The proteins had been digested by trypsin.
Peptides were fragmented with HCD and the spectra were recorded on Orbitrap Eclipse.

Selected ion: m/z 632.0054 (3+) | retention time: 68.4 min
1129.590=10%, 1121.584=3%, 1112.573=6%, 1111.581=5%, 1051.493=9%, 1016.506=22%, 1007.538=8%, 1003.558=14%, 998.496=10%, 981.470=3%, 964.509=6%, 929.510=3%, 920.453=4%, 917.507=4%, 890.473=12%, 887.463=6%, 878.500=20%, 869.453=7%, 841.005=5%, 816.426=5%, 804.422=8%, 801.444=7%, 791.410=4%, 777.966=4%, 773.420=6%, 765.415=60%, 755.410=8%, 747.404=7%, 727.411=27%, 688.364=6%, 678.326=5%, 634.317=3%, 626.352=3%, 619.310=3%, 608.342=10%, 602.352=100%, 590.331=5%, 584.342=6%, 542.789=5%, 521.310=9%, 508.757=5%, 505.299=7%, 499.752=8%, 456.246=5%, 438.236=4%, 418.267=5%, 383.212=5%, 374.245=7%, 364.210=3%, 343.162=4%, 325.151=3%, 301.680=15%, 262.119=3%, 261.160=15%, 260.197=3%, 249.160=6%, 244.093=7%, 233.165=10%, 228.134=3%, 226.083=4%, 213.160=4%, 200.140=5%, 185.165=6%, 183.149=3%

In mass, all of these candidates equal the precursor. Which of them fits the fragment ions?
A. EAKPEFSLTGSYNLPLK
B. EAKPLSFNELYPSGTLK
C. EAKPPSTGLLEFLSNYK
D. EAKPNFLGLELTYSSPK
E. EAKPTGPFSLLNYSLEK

Candidate B, EAKPLSFNELYPSGTLK. Matches among the b and y ions: 1 for A, 16 for B, 0 for C, 0 for D and 0 for E.

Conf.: 99%
Labelled peaks:
mz,ion
260.197,y2
418.267,y4
505.299,y5
602.352,y6
301.680,y6^2+
765.415,y7
383.212,y7^2+
878.500,y8
1007.538,y9
1121.584,y10
626.352,b6
773.420,b7
887.463,b8
1016.506,b9
508.757,b9^2+
1129.590,b10
584.342,y6-18
747.404,y7-18
521.310,b5-18
261.160,b5-18^2+
608.342,b6-18
755.410,b7-18
869.453,b8-18
998.496,b9-18
499.752,b9-18^2+
1111.581,b10-18
1112.573,b10-17
200.140,AK internal
226.083,NE-18 internal
244.093,NE internal
262.119,FN internal
343.162,PSGT internal
456.246,PSGTL internal
Probable co-eluting peptide: IFLYPNAGQLK, charge 2, m/z 632.36; its peaks: b3 374.245, y7 727.411, y8 890.473, y9 1003.558